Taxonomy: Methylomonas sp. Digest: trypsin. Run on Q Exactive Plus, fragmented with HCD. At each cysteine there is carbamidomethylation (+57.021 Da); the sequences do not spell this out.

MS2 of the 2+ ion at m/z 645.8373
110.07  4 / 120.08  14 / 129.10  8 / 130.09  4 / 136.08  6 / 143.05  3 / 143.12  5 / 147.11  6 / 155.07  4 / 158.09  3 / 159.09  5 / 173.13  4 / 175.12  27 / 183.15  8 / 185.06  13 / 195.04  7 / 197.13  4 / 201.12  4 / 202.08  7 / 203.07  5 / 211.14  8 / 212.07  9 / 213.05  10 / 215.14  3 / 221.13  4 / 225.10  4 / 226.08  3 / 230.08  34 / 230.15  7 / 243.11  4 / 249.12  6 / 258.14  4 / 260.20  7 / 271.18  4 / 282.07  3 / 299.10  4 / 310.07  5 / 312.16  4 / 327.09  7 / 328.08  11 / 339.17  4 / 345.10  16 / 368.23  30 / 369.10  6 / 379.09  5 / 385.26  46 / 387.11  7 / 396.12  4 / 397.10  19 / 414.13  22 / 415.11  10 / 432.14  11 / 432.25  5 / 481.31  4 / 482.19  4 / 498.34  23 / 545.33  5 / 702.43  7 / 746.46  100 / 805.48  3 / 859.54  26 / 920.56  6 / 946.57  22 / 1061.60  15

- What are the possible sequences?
  1) DNDSITFLPIR (very strong)

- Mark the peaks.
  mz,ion
120.08,F immonium
158.09,y1-17
173.13,int SI-28
175.12,y1
183.15,int LP-28
185.06,int DS-18
197.13,int IT-18
201.12,int SI
202.08,a2
203.07,int DS
211.14,int LP
212.07,b2-18
213.05,b2-17
215.14,int IT
221.13,int TF-28
230.08,b2
249.12,int TF
271.18,y2-17
327.09,b3-18
328.08,b3-17
345.10,b3
368.23,y3-17
385.26,y3
414.13,b4-18
415.11,b4-17
432.14,b4
481.31,y4-17
498.34,y4
746.46,y6
859.54,y7
946.57,y8
1061.60,y9

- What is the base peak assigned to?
  That peak, m/z 746.46, is y6: the last 6 residues (TFLPIR), charge 1+.

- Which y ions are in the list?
  y1, y3, y4, y6, y7, y8 and y9.

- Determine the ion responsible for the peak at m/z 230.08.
  The ion b2 gives the peak at m/z 230.08; it corresponds to the first 2 residues (DN), charge 1+.

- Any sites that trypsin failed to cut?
  It has none.